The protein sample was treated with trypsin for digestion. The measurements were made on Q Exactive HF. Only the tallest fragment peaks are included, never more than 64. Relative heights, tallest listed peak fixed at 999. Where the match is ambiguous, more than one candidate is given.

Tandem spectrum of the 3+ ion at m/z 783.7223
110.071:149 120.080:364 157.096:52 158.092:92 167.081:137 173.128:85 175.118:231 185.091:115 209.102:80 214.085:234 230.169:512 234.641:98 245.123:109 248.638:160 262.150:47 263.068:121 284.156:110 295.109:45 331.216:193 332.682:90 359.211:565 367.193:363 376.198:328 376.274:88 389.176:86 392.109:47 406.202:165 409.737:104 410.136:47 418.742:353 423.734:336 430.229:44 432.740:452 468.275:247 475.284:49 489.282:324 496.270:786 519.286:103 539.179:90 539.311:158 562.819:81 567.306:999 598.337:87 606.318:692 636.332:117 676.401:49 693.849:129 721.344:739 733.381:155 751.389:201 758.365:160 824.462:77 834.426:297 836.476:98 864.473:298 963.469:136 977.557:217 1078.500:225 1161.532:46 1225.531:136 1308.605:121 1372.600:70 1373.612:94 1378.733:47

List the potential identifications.
(tmt)-EHAPSIIFM(ox)DEIDSIGSSR (99%)

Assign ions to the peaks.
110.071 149 immonium H
120.080 364 immonium F
157.096 52 int(PS-CO)
158.092 92 y1-NH3
167.081 137 int(PS-H2O)
173.128 85 unknown
175.118 231 y1
185.091 115 int(PS)
209.102 80 int(HA)
214.085 234 unknown
230.169 512 whole tag
234.641 98 unknown
245.123 109 y2-NH3
248.638 160 b2^2+
262.150 47 y2
263.068 121 int(M(ox)D)
284.156 110 b3^2+
295.109 45 int(FM(ox))
331.216 193 a1
332.682 90 b4^2+
359.211 565 b1
367.193 363 b5-H2O^2+
376.198 328 b5^2+
376.274 88 unknown
389.176 86 y4-NH3
392.109 47 int(M(ox)DE)
406.202 165 y4
409.737 104 unknown
410.136 47 int(FM(ox)D)
418.742 353 unknown
423.734 336 b6-H2O^2+
430.229 44 unknown
432.740 452 b6^2+
468.275 247 a2
475.284 49 unknown
489.282 324 b7^2+
496.270 786 b2
519.286 103 y5
539.179 90 int(FM(ox)DE)
539.311 158 a3
562.819 81 b8^2+
567.306 999 b3
598.337 87 unknown
606.318 692 y6
636.332 117 b9^2+
676.401 49 unknown
693.849 129 b10^2+
721.344 739 y7
733.381 155 b5-H2O
751.389 201 b5
758.365 160 b11^2+
824.462 77 unknown
834.426 297 y8
836.476 98 a6
864.473 298 b6
963.469 136 y9
977.557 217 b7
1078.500 225 y10
1161.532 46 y11-CH4SO
1225.531 136 y11
1308.605 121 y12-CH4SO
1372.600 70 y12
1373.612 94 y12 isotope
1378.733 47 unknown